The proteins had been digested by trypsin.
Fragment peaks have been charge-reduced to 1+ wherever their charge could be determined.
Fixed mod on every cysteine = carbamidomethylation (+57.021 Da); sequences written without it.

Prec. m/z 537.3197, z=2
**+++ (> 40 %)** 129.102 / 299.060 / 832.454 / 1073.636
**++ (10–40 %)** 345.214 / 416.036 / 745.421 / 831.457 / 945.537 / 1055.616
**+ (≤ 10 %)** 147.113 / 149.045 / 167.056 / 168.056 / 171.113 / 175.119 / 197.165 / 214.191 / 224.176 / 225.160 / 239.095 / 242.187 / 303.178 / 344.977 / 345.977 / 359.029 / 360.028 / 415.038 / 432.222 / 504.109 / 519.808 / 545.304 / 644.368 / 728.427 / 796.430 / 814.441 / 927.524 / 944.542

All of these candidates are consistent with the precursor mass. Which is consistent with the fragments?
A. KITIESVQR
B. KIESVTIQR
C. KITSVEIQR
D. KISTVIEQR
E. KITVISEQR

D, which is KISTVIEQR. Matched ions (b and y): 5 for A, 5 for B, 7 for C, 9 for D and 6 for E.

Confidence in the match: 99%
Ions assigned: 832.45 -> y7 | 1073.64 -> prec | 945.54 -> y8 | 745.42 -> y6 | 644.37 -> y5 | 545.30 -> y4 | 303.18 -> y2 | 242.19 -> b2 | 814.44 -> y7-H2O | 224.18 -> b2-H2O | 432.22 -> y3 | 175.12 -> y1 | 214.19 -> a2 | 225.16 -> b2-NH3 | 927.52 -> y8-H2O